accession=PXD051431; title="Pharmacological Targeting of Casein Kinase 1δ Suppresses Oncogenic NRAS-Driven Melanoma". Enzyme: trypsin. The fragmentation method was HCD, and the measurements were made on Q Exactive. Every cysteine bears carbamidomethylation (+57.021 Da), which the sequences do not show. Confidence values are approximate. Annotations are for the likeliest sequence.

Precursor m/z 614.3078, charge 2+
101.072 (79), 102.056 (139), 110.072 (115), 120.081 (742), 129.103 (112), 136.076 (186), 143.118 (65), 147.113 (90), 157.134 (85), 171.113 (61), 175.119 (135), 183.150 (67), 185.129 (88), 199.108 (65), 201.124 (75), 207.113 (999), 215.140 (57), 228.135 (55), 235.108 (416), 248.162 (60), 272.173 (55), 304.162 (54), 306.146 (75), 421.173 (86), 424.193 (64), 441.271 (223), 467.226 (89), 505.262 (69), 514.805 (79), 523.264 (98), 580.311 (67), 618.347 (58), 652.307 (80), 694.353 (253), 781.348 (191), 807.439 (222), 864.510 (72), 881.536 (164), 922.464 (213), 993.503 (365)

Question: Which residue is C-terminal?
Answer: Glutamate, written E.

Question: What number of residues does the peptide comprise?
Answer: Residues: 10.

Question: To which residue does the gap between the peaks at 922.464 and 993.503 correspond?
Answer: A residue mass of 71.037, that of alanine (A), matches the observed gap of 71.039.

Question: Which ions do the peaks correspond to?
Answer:
y2: 304.162
y3: 467.226
y4: 580.311
y5: 694.353
y6: 807.439
y7: 922.464
y8: 993.503
b2: 235.108
b3: 306.146
b4: 421.173
a2: 207.113
int IN: 228.135
imm. E: 102.056
imm. F: 120.081
imm. Y: 136.076

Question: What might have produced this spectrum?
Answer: SFADINLYRE
Confidence: firm, 99%

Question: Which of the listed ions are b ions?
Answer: b2, b3 and b4.